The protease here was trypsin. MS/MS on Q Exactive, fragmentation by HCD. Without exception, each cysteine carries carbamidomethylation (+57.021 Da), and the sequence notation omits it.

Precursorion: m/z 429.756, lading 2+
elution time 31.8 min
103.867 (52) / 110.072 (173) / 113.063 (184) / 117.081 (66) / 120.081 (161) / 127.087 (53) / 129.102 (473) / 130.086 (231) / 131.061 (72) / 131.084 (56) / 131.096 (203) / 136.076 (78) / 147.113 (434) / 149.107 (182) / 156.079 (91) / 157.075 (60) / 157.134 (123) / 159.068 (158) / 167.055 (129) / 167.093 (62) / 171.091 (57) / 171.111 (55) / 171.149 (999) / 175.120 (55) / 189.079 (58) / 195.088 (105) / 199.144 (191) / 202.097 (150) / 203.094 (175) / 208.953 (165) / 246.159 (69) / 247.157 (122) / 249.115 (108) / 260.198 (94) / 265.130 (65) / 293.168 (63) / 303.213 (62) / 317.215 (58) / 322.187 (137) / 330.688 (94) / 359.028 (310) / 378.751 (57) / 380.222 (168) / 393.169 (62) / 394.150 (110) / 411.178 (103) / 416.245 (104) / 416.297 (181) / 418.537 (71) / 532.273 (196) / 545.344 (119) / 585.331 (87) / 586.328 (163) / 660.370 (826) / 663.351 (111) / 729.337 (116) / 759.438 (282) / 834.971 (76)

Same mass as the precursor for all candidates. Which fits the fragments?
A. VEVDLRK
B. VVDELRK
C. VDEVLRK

B

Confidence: 0.99
Annotated peaks:
129.102: y1-H2O
130.086: y1-NH3
147.113: y1
171.149: a2
199.144: b2
303.213: y2
330.688: y5^2
380.222: y6^2
416.297: y3
545.344: y4
660.370: y5
759.438: y6